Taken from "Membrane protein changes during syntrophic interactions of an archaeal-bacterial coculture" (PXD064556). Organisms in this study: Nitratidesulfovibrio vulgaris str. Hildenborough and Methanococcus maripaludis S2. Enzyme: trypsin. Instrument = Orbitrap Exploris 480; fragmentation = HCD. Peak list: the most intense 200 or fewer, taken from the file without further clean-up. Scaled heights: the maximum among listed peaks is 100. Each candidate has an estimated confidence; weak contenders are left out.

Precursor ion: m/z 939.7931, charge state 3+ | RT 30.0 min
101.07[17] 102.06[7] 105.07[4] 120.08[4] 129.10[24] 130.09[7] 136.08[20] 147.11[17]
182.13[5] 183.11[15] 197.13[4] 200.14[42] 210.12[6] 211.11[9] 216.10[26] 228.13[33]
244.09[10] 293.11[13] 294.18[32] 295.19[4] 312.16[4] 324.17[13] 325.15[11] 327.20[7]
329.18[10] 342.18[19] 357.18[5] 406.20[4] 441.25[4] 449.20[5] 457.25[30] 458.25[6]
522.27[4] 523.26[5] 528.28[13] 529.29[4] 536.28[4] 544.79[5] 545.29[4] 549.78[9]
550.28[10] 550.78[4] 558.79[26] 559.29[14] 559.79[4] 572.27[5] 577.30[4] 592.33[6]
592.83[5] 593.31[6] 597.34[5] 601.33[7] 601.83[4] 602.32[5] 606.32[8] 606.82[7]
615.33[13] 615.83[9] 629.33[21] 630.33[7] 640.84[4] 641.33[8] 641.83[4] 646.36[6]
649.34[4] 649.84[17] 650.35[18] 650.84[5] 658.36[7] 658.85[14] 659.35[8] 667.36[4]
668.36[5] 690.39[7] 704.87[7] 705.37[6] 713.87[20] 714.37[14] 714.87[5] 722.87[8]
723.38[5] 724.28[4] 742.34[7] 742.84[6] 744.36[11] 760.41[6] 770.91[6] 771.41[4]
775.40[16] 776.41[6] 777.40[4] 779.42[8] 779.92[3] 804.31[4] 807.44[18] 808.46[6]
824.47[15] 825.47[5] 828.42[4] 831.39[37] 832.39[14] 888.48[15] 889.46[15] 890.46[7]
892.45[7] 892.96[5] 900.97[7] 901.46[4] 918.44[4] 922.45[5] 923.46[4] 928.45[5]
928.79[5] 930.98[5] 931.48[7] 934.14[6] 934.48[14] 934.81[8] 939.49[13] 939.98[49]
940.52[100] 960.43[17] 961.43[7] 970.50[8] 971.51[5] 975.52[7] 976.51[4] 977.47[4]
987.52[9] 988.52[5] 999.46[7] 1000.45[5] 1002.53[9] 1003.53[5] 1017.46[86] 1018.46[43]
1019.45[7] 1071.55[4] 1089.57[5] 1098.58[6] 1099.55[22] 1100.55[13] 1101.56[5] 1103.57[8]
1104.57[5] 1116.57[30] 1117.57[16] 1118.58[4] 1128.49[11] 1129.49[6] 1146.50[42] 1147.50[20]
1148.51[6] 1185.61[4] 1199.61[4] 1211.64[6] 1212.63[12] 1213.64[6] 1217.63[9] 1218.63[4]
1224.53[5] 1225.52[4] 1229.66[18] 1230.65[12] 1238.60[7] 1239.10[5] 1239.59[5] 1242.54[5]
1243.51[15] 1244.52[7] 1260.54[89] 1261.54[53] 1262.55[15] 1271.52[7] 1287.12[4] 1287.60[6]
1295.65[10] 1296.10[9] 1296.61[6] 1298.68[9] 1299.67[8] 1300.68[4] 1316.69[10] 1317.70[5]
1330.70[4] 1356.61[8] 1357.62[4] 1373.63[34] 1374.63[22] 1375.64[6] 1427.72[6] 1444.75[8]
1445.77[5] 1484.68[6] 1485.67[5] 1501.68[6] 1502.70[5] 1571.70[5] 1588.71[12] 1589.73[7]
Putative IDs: {"QVNPTKGVYEISQLNEGESDTAYFK": 0.99}
Modified residues: none
Formula: C124H189N31O44
Calculated monoisotopic mass: 2816.3505 Da
Error: +2.5 ppm
Intensity explained: 71%
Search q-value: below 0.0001
From protein: Uncharacterized protein (MMP1021, Q6LYH0)
Precursor neutral mass: 2816.357 Da
Order not fixed by the main ion series: Q1-V2, P4-V8
Fragment annotation: 101.07 -> a1, 102.06 -> immonium E, 120.08 -> immonium F, 129.10 -> y1-H2O, 130.09 -> y1-NH3, 136.08 -> immonium Y, 147.11 -> y1, 200.14 -> a2, 210.12 -> b2-H2O, 211.11 -> b2-NH3, 216.10 -> int. SQ, 228.13 -> b2, 244.09 -> int. NE, 293.11 -> int. YE, 294.18 -> y2, 295.19 -> y2 13C, 324.17 -> b3-H2O, 325.15 -> b3-NH3, 327.20 -> int. PTK, 329.18 -> int. ISQ, 342.18 -> b3, 357.18 -> int. LNE, 406.20 -> int. YEI, 441.25 -> int. NPTK, 449.20 -> int. GVYE, 457.25 -> y3, 458.25 -> y3 13C, 522.27 -> b5-H2O, 523.26 -> b5-NH3, 528.28 -> y4, 529.29 -> y4 13C, 549.78 -> b10-H2O 2+, 550.28 -> b10-NH3 2+, 550.78 -> b10-NH3 2+ 13C, 558.79 -> b10 2+, 559.29 -> b10 2+ 13C, 559.79 -> b10 2+ 13C2, 606.32 -> b11-H2O 2+, 606.82 -> b11-H2O 2+ 13C, 615.33 -> b11 2+, 615.83 -> b11 2+ 13C, 629.33 -> y5, 630.33 -> y5 13C, 646.36 -> int. PTKGVY, 649.84 -> b12-H2O 2+, 650.35 -> b12-H2O 2+ 13C, 658.85 -> b12 2+, 659.35 -> b12 2+ 13C, 713.87 -> b13-H2O 2+, 714.37 -> b13-H2O 2+ 13C, 714.87 -> b13-H2O 2+ 13C2, 722.87 -> b13 2+, 723.38 -> b13 2+ 13C, 742.34 -> y13-H2O 2+, 742.84 -> y13-H2O 2+ 13C, 744.36 -> y6, 770.91 -> b14-NH3 2+, 771.41 -> b14-NH3 2+ 13C, 779.42 -> b14 2+, 779.92 -> b14 2+ 13C, 807.44 -> b8-NH3, 824.47 -> b8, 825.47 -> b8 13C, 831.39 -> y7, 832.39 -> y7 13C, 892.45 -> b16-NH3 2+, 900.97 -> b16 2+, 901.46 -> b16 2+ 13C, 960.43 -> y8, 961.43 -> y8 13C, 970.50 -> b9-NH3, 971.51 -> b9-NH3 13C, 987.52 -> b9, 988.52 -> b9 13C, 999.46 -> y9-H2O, 1000.45 -> y9-H2O 13C, 1017.46 -> y9, 1018.46 -> y9 13C, 1019.45 -> y9 13C2, 1099.55 -> b10-NH3, 1100.55 -> b10-NH3 13C, 1101.56 -> b10-NH3 13C2, 1116.57 -> b10, 1117.57 -> b10 13C, 1118.58 -> b10 13C2, 1128.49 -> y10-H2O, 1129.49 -> y10-H2O 13C, 1146.50 -> y10, 1147.50 -> y10 13C, 1148.51 -> y10 13C2, 1211.64 -> b11-H2O, 1212.63 -> b11-NH3, 1213.64 -> b11-NH3 13C, 1229.66 -> b11, 1230.65 -> b11 13C, 1238.60 -> y22 2+, 1239.10 -> y22 2+ 13C, 1242.54 -> y11-H2O, 1243.51 -> y11-NH3, 1244.52 -> y11-NH3 13C, 1260.54 -> y11, 1261.54 -> y11 13C, 1262.55 -> y11 13C2, 1287.12 -> y23-NH3 2+, 1298.68 -> b12-H2O, 1316.69 -> b12, 1317.70 -> b12 13C, 1356.61 -> y12-NH3, 1373.63 -> y12, 1374.63 -> y12 13C, 1375.64 -> y12 13C2, 1427.72 -> b13-NH3, 1444.75 -> b13, 1501.68 -> y13, 1571.70 -> y14-NH3, 1588.71 -> y14, 1589.73 -> y14 13C